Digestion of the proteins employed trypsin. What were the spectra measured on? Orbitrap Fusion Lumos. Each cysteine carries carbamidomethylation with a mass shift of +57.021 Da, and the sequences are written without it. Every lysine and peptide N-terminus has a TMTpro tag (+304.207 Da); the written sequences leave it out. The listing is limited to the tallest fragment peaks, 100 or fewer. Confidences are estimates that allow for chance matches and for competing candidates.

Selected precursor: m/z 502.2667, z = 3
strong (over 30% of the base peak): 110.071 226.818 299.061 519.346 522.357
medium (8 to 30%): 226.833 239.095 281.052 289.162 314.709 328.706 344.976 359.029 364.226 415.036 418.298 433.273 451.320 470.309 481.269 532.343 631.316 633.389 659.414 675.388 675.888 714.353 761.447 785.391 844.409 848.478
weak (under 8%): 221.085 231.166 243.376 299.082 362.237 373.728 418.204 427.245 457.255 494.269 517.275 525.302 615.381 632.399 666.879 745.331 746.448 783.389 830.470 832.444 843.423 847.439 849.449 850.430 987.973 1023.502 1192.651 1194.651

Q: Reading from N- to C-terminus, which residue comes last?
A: Arginine (R)

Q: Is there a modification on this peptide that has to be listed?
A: The answer is yes: oxidation on M5.

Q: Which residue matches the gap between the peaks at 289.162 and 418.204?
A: The spacing of 129.042 matches glutamate (E), whose residue mass is 129.043.

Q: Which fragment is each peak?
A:
289.162 → y2 +NR
418.204 → y3 +E
517.275 → y4 +V
631.316 → y5 +N
418.298 → b1 +I
519.346 → b2 +T
328.706 → b3 2+ +H
364.226 → b4 2+ +A
714.353 → y6-CH4SO
785.391 → y7-CH4SO
1023.502 → y9-CH4SO
110.071 → Imm-H

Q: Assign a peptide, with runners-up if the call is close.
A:
  ITHAM(ox)NVENR: 99%